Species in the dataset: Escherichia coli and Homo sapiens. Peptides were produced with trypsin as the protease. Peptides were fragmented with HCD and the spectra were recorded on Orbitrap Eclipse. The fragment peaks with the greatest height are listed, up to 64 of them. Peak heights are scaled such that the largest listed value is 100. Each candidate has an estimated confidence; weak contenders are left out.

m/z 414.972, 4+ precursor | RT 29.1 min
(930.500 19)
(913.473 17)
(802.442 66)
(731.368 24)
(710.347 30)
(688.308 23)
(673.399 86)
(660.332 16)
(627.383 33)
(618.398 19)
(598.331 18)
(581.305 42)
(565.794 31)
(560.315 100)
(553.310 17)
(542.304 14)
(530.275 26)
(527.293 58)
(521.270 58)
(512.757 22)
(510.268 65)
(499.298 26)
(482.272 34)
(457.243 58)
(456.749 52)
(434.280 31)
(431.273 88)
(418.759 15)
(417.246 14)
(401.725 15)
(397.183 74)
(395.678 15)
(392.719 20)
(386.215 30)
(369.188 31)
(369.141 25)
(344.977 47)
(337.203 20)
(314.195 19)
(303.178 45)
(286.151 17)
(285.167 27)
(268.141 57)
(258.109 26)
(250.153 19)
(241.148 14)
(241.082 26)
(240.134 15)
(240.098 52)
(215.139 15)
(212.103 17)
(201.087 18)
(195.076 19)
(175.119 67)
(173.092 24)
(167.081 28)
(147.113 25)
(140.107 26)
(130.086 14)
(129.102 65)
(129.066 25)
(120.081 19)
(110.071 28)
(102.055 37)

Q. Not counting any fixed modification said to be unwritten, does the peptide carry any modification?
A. The answer is no.

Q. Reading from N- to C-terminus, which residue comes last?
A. The residue is arginine (R).

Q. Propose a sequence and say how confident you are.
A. QRELAEQELEKQR - 0.99

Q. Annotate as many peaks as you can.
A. {"175.119": "y1 +R", "303.178": "y2 +Q", "431.273": "y3 +K", "560.315": "y4 +E", "673.399": "y5 +L", "337.203": "y5++", "802.442": "y6 +E", "401.725": "y6++", "930.500": "y7 +Q", "530.275": "y8++ +E", "565.794": "y9++ +A", "285.167": "b2 +QR", "527.293": "b4 +EL", "598.331": "b5 +A", "286.151": "y2-NH3", "542.304": "y4-H2O", "392.719": "y6-H2O++", "913.473": "y7-NH3", "456.749": "y7-H2O++", "457.243": "y7-NH3++", "521.270": "y8-H2O++", "268.141": "b2-NH3", "397.183": "b3-NH3", "581.305": "b5-NH3", "710.347": "b6-NH3", "386.215": "a3", "499.298": "a4", "173.092": "internal AE-CO", "201.087": "internal AE", "240.098": "internal EQ-H2O", "258.109": "internal EQ", "102.055": "immonium E"}

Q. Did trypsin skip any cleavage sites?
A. No cut occurred after R2 and K11, so the count is 2.

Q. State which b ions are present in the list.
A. b2, b4 and b5.

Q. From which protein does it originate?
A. Plectin (PLEC, Q15149, Homo sapiens), residues 1823 to 1835.

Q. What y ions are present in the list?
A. y1, y2, y3, y4, y5, y6, y7, y8 and y9.